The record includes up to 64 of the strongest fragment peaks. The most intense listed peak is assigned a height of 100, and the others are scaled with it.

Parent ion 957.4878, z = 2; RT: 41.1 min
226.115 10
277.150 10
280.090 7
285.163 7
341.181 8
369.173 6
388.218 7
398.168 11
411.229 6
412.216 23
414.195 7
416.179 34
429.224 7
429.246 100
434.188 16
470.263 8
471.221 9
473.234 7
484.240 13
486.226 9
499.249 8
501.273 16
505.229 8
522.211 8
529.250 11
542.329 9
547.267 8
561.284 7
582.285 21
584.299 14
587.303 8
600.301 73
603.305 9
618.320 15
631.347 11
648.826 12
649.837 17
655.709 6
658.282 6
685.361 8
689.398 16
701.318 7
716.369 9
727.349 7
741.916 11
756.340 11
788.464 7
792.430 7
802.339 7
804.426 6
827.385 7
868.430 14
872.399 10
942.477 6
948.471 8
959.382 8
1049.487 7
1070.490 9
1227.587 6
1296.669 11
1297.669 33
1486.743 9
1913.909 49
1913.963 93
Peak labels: 412.216 (y4-NH3), 416.179 (b5-H2O), 429.246 (y4), 434.188 (b5), 542.329 (y5), 547.267 (b6), 600.301 (y10(2+)), 618.320 (b7), 648.826 (y11(2+)), 689.398 (y6), 788.464 (y7), 948.471 (prec-H2O(2+)), 1296.669 (y11), 1913.963 (prec)
Matches:
1. STSGTLAPM(+15.99)TYVFIPANK, probability 90%
Modified residues: oxidation on M9 | Molecular formula: C86H136N20O27S | Calculated monoisotopic mass: 1912.9605 Da | Error: +0.3 ppm | Explained intensity: 45% | Order not shown by the fragments: S1-T5, M9-Y11, P15-K18

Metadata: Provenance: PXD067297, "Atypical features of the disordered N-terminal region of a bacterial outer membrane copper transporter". The sample under study is from Caulobacter vibrioides NA1000. Sample details: strain: NA1000; medium: PYE. The sample was digested using trypsin. The instrument used was timsTOF Pro.